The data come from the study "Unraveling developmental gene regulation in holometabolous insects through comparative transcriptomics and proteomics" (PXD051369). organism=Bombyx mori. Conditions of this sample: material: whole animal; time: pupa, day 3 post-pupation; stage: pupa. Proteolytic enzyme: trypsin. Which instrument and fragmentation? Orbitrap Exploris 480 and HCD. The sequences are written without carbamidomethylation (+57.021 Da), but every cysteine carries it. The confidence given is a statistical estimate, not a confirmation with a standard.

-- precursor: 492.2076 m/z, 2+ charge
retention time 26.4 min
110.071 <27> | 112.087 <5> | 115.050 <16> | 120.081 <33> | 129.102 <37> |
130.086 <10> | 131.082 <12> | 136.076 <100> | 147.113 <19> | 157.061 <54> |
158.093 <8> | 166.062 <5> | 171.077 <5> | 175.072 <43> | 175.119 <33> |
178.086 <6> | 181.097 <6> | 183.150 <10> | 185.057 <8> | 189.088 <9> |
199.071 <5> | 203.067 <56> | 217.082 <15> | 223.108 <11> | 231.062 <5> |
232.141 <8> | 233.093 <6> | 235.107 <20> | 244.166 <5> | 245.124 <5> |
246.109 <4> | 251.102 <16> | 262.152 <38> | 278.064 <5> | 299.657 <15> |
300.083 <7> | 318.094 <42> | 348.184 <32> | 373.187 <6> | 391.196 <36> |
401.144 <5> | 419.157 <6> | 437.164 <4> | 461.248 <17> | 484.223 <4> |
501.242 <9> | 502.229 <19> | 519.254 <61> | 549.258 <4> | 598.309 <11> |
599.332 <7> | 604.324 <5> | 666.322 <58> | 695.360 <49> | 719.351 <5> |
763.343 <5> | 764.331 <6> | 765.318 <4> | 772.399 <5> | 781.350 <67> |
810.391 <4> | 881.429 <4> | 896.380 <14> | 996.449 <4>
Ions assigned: 175.119 = y1 | 262.152 = y2 | 391.196 = y3 | 519.254 = y4 | 666.322 = y5 | 781.350 = y6 | 896.380 = y7 | 203.067 = b2 | 318.094 = b3 | 158.093 = y1-NH3 | 245.124 = y2-NH3 | 373.187 = y3-H2O | 501.242 = y4-H2O | 502.229 = y4-NH3 | 763.343 = y6-H2O | 185.057 = b2-H2O | 300.083 = b3-H2O | 175.072 = a2 | 189.088 = internal-ES-CO | 199.071 = internal-ES-H2O | 217.082 = internal-ES | 231.062 = internal-DD | 112.087 = imm(R-NH3) | 120.081 = imm(F)
Assignment: SDDFQESR
Conf.: very high, 99%
Molecular formula: C39H58N12O18; Calculated monoisotopic mass: 982.3992 Da; Error: +1.5 ppm; Matched intensity: 51%; Bonds covered: 7 of 7; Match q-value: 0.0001; Protein: Serpin-5 (692688, Q6Q2D5); Position in protein: 164-171; Species: Bombyx mori; Order not shown by the fragments: none